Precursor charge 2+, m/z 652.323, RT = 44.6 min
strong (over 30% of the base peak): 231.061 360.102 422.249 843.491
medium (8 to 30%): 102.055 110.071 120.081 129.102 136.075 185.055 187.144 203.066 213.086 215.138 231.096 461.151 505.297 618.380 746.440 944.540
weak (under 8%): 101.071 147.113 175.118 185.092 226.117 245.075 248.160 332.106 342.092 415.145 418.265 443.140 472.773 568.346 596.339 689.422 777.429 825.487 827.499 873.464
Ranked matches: {"DDETPGALSGLTK": "99%"}
Intensity explained: 83%; Cleavages seen: 10 of 12; From protein: A-kinase anchor protein 3 (AKAP3, O75969); Residues: 643-655; Organism: Homo sapiens; Order taken from the database: G10-L11
Matched peaks:
| m/z | ion |
|---|---|
| 102.055 | imm. E |
| 129.102 | y(1)-H2O |
| 147.113 | y(1) |
| 187.144 | internal LT-CO |
| 203.066 | a(2) |
| 213.086 | internal ET-H2O |
| 215.138 | internal LT |
| 226.117 | internal PGA |
| 231.061 | b(2) |
| 231.096 | internal ET |
| 245.075 | internal DE |
| 248.160 | y(2) |
| 332.106 | a(3) |
| 342.092 | b(3)-H2O |
| 360.102 | b(3) |
| 418.265 | y(4) |
| 422.249 | y(9)++ |
| 443.140 | b(4)-H2O |
| 461.151 | b(4) |
| 472.773 | y(10)++ |
| 505.297 | y(5) |
| 618.380 | y(6) |
| 689.422 | y(7) |
| 746.440 | y(8) |
| 825.487 | y(9)-H2O |
| 843.491 | y(9) |
| 944.540 | y(10) |

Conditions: The sample under study is from Homo sapiens. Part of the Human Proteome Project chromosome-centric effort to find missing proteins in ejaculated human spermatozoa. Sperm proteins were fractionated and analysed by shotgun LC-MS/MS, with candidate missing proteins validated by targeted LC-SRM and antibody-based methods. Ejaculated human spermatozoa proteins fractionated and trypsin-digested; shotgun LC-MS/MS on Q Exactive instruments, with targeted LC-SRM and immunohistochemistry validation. Fragmentation | HCD.